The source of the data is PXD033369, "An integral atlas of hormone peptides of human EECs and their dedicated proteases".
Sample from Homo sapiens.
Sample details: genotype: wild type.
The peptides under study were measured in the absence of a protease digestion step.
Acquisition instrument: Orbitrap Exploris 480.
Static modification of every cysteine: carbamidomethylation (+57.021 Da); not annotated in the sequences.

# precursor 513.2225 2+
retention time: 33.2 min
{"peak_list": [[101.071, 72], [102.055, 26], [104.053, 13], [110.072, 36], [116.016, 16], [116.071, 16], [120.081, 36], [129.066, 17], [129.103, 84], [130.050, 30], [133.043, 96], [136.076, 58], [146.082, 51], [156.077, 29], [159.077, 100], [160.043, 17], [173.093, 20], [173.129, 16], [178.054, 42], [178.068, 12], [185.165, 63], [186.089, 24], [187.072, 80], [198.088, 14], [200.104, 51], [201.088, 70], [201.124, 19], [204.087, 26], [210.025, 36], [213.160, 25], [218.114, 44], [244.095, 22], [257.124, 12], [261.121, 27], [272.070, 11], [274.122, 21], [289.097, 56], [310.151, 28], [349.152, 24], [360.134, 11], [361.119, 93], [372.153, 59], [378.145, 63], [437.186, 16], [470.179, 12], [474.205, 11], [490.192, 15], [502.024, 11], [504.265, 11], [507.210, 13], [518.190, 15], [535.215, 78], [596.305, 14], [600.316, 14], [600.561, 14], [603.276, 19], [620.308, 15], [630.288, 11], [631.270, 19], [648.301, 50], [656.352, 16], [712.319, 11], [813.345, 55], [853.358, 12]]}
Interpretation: DAGQYLCQA
Probability: 99%
Other possibilities: none
Modified residues: only the fixed ones
Formula: C42H64N12O16S
Error: +2.0 ppm
Explained intensity: 51%
Cleavages seen: 6 of 8
Protein: Polymeric immunoglobulin receptor (PIGR, P01833)
Residues: 214-222
Measured neutral mass: 1024.430 Da
Stretches of unproven order: D1-A2, Q8-A9
Ion assignments:
Imm-Q: 101.071
Imm-C(cam): 133.043
Imm-Y: 136.076
a2: 159.077
b2: 187.072
y2-H2O: 200.104
y2-NH3: 201.088
y2: 218.114
b3: 244.095
AGQ internal: 257.124
GQY internal: 349.152
y3-H2O: 360.134
y3-NH3: 361.119
b4: 372.153
y3: 378.145
YLC internal: 437.186
y4-NH3: 474.205
b5-NH3: 518.190
b5: 535.215
a6: 620.308
b6-H2O: 630.288
b6-NH3: 631.270
b6: 648.301